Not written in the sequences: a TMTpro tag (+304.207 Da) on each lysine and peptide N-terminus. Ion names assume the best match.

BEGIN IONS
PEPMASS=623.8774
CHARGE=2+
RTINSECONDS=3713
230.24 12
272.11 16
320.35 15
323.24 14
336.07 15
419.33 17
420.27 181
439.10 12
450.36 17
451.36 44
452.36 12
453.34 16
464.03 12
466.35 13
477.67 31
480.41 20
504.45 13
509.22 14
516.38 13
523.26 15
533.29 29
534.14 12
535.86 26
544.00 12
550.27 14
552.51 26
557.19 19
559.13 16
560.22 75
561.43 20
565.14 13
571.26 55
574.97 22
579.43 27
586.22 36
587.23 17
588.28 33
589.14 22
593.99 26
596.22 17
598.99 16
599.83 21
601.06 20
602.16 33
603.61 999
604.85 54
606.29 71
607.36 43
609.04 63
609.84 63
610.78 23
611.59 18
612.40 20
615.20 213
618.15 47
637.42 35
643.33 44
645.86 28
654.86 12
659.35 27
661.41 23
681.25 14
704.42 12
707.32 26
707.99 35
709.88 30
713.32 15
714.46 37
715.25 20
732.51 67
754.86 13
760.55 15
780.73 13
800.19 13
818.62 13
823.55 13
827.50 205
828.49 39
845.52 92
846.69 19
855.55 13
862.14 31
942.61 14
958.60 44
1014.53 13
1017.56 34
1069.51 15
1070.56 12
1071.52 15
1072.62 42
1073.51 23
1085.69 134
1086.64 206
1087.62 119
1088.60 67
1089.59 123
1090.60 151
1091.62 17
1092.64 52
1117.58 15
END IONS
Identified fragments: 827.50 y8 | 420.27 b1 +D | 533.29 b2 +L | 661.41 b4 +AG | 732.51 b5 +A | 845.52 b6 +L | 958.60 b7 +I | 1072.62 b8 +N | 615.20 p-H2O²⁺ | 534.14 b2 isotope | 828.49 y8 isotope | 846.69 b6 isotope | 1073.51 b8 isotope
Leading candidate: DLAGALINR
Reliability: near certain
Chemical formula: C48[13C]7H96N14[15N]2O16; Precursor mass error: +2.9 ppm; Share of listed intensity explained: 21%; Protein match: LD11307p (Dmel\CG8545, A1Z909); Location: 374-382; Taxon: Drosophila melanogaster; Observed mass: 1245.740 Da; Stretches of unproven order: A3-G4

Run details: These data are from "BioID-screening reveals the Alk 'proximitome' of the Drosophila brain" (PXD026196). The sample originates from Drosophila melanogaster. Sample details: material: larval brain; extract: streptavidin pull-down of biotinylated proteins. For digestion, trypsin was used. Data were collected with CID fragmentation on Orbitrap Fusion Lumos. The fragment scans are low resolution (about ±0.5 m/z).